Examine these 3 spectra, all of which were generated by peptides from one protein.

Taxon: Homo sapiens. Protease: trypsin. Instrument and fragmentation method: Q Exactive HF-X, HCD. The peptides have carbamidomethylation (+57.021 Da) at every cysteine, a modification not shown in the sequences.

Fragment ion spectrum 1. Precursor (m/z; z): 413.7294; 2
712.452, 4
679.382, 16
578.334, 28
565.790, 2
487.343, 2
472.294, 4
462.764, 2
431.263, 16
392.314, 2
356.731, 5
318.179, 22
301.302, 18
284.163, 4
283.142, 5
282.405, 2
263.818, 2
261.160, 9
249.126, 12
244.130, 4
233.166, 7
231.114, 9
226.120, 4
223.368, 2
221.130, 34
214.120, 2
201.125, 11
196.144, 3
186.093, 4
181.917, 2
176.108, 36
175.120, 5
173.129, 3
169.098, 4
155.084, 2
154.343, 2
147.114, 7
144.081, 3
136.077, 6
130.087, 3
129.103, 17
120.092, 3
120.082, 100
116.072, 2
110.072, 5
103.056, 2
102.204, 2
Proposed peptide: FTFLGNK
Confidence in the match: 99%
Fragment ions: {"120.082": "immonium F", "221.130": "a2", "578.334": "y5", "318.179": "y3", "129.103": "y1-H2O", "431.263": "y4", "679.382": "y6", "249.126": "b2", "261.160": "y2", "231.114": "b2-H2O", "147.114": "y1", "244.130": "y2-NH3", "130.087": "y1-NH3"}

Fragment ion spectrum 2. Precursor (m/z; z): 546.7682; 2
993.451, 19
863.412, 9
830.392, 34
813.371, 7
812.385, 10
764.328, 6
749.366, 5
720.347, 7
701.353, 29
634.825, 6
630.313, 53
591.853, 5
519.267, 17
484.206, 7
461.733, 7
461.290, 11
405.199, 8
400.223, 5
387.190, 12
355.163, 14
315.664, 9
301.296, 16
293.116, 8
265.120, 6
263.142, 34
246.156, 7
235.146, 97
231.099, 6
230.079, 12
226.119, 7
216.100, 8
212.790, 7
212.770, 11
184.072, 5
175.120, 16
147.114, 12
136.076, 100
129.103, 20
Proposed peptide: VYEAPQEEK
Confidence in the match: 99%
Fragment ions: {"136.076": "immonium Y", "235.146": "a2", "630.313": "y5", "830.392": "y7", "263.142": "b2", "701.353": "y6", "129.103": "y1-H2O", "993.451": "y8", "355.163": "internal PQE", "387.190": "y3-H2O", "147.114": "y1", "812.385": "y7-H2O", "315.664": "y5^2+", "293.116": "internal YE", "405.199": "y3", "813.371": "y7-NH3", "484.206": "internal PQEE", "226.119": "internal PQ", "265.120": "internal YE-CO"}

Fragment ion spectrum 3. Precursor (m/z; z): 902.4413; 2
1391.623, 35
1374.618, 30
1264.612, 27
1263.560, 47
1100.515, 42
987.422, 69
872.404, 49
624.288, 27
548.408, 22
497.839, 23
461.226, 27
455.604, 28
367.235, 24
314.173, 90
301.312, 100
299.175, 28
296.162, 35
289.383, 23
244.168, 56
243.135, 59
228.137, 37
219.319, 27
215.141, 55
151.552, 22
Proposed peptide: ELAVQYLN(+0.98)TFYGCPK
Confidence in the match: 99%
Fragment ions: {"314.173": "b3", "987.422": "y8", "243.135": "b2", "244.168": "y2", "215.141": "a2", "872.404": "y7", "1263.560": "y10", "1100.515": "y9", "228.137": "internal VQ", "1391.623": "y11", "296.162": "b3-H2O", "1374.618": "y11-NH3", "299.175": "internal AVQ", "624.288": "y5", "461.226": "y4"}

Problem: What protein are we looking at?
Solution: 72 kDa type IV collagenase (MMP2, P08253).

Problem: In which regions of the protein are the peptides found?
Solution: ELAVQYLNTFYGCPK (48-62), FTFLGNK (353-359), VYEAPQEEK (523-531).

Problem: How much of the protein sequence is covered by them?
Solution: They cover 5% of the protein, 31 of its 660 residues.